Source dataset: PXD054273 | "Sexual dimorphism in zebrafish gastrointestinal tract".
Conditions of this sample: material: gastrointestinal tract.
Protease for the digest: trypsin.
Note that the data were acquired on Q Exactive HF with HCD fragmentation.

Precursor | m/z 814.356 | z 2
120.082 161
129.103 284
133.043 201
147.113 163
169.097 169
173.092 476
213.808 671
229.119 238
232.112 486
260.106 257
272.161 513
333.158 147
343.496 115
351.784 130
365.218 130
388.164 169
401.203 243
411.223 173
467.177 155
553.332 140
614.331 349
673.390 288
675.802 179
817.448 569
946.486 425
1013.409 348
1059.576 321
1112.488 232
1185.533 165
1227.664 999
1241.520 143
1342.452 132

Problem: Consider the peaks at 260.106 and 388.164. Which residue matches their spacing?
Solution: The residue matching the gap of 128.058 is glutamine (Q), residue mass 128.059.

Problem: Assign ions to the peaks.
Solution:
- y1, 147.113
- y3, 467.177
- y8, 1013.409
- y9, 1112.488
- b2, 260.106
- b3, 388.164
- y1-H2O, 129.103
- y11-H2O++, 675.802
- a1, 133.043
- a2, 232.112
- int(AFN), 333.158
- imm(F), 120.082

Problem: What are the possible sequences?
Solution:
#1 C(+57.02)VQQVDAFNVC(+57.02)C(+57.02)K: confident
Further peaks fit a co-eluting peptide: TAVEPALEGSPTAGSLK, 2+, precursor 814.43. Ions: b2 173.092, b3 272.161, b4 401.203, y7 673.390, y10 946.486, y13 1227.664